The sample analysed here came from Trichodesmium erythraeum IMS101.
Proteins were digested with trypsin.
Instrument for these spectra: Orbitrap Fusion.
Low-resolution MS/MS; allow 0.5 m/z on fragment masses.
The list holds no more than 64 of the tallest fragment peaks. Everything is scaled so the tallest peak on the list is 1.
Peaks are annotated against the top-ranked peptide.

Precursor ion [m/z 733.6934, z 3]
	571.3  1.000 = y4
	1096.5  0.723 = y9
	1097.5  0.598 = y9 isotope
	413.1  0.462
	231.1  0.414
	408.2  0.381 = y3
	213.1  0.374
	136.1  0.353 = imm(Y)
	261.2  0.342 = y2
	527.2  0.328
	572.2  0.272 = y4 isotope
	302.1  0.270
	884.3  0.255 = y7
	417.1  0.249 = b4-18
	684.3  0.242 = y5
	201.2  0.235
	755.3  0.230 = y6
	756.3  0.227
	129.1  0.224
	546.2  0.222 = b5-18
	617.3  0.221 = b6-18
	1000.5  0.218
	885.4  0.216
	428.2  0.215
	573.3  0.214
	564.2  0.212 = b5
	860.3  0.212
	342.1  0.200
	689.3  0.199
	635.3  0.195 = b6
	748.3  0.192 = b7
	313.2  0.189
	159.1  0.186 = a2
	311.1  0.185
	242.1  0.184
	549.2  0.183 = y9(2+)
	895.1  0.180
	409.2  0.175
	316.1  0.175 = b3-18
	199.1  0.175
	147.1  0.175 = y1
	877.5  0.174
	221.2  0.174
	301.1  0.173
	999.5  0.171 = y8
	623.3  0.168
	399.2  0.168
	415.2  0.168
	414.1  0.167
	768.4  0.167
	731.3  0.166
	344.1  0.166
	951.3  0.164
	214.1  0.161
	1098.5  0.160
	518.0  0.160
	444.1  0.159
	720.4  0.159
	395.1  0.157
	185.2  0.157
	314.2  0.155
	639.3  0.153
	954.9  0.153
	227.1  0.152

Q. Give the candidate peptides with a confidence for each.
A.
1. ADFTEALQLNPDEAIYFNK	confident, 99%

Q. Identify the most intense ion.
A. The identity of the m/z 571.3 peak is y4: the last 4 residues (YFNK), charge 1+.